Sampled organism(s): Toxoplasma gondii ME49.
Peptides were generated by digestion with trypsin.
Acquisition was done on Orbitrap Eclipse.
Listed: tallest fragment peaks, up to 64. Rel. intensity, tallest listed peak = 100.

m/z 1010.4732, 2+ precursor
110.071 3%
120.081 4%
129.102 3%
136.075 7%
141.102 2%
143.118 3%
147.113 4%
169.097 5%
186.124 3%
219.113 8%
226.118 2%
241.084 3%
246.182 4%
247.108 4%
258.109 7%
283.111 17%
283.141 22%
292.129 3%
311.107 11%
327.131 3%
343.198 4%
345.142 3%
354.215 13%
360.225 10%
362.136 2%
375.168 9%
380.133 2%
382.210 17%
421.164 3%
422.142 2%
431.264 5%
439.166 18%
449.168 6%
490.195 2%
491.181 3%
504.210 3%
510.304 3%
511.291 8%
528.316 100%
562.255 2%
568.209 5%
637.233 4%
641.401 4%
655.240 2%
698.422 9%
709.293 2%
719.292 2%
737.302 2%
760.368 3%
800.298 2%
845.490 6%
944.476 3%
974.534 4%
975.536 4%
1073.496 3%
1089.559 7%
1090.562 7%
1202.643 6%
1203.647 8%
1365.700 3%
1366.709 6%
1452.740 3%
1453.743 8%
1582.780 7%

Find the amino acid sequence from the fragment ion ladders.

Precursor: m/z 1010.4732; charge: 2+; neutral mass: 2018.932 Da.

y ions, from the C-terminus, starting at water plus a proton (19.018):
y1 147.113: +128.095 = K
y2 246.182: +99.069 = V
y3 360.225: +114.043 = N
y4 431.264: +71.039 = A
y5 528.316: +97.052 = P
y6 641.401: +113.085 = L/I
y7 698.422: +57.021 = G
y8 845.490: +147.068 = F
y9 974.534: +129.044 = E
y10 1089.559: +115.025 = D
y11 1202.643: +113.084 = L/I
y12 1365.700: +163.057 = Y
y13 1452.740: +87.040 = S
MH+ - last y ion: 567.20 = an unassigned stretch

Series: b; read from: N-terminus; start: a proton (1.007):
b2 311.107: +310.100 = possibly M(+15.99) + Y (order not shown)
b3 439.166: +128.059 = Q
b4 568.209: +129.043 = E
b5 655.240: +87.031 = S

Together the steps give <gap 310.100>QESYLDEFGLPANVK, with each open stretch written as its mass. Leu and Ile weigh the same, so both are written L.

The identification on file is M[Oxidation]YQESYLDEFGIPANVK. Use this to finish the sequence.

- M[Oxidation]Y: calculated 310.099, observed 310.100
Calculated mass 2018.930 Da; observed 2018.932 Da.

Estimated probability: 0.99
Peak labels:
120.081  imm(F)
129.102  y1-H2O
136.075  imm(Y)
141.102  int PA-CO
147.113  y1
169.097  int PA
246.182  y2
247.108  b2-CH4SO
258.109  int QE
283.111  a2
283.141  int PAN
292.129  int YQ
311.107  b2
327.131  int QES-H2O
343.198  y3-NH3
345.142  int QES
360.225  y3
375.168  b3-CH4SO
382.210  int PANV
422.142  b3-NH3
431.264  y4
439.166  b3
449.168  int DEFG
504.210  b4-CH4SO
511.291  y5-NH3
528.316  y5
568.209  b4
637.233  b5-H2O
641.401  y6
655.240  b5
698.422  y7
800.298  b6-H2O
845.490  y8
974.534  y9
975.536  y9 iso1
1089.559  y10
1090.562  y10 iso1
1202.643  y11
1203.647  y11 iso1
1365.700  y12
1452.740  y13